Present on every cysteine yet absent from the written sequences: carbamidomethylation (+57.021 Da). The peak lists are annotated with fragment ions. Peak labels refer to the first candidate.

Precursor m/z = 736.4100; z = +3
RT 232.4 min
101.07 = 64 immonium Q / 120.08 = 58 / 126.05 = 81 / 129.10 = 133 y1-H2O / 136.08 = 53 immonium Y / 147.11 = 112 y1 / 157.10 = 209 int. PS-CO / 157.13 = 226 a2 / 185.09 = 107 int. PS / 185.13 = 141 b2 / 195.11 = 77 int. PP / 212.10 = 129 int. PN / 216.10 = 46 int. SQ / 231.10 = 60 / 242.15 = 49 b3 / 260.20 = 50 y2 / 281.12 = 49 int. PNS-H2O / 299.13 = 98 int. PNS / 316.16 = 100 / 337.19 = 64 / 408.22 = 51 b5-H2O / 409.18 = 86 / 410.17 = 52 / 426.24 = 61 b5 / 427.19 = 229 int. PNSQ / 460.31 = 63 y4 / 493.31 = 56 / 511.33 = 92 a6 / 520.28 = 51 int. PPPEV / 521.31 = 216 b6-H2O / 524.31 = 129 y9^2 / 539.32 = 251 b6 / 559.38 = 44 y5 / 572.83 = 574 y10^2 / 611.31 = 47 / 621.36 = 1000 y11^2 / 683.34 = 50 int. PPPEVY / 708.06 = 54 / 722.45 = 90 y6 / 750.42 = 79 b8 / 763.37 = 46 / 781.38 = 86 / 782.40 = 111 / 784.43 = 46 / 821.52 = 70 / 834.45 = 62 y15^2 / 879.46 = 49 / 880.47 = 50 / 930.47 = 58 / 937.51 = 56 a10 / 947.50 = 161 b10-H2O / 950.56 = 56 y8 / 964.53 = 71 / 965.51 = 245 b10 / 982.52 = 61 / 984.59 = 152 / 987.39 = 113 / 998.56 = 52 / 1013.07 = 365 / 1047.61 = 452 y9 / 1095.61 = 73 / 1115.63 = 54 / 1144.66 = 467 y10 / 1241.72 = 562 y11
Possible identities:
- ALGPSLPNSQPPPEVYVSLIK as its M+1 isotope: 90%
PTMs: none
Elemental formula: C102H164N24O30
Monoisotopic mass: 2205.2045 Da
Intensity explained: 76%
Species: Homo sapiens
Measured neutral mass: 2206.208 Da (M+1 peak)
Residues the ladder does not order: A1-L2, P4-S5, P7-N8, S9-Q10, E14-V15, S18-L19

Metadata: organism=Homo sapiens. Experimental condition: strain: HCC1937; material: cells; extract: HLA class I bound peptides (immunoprecipitation); method: Q Exactive. Precursors were fragmented using HCD.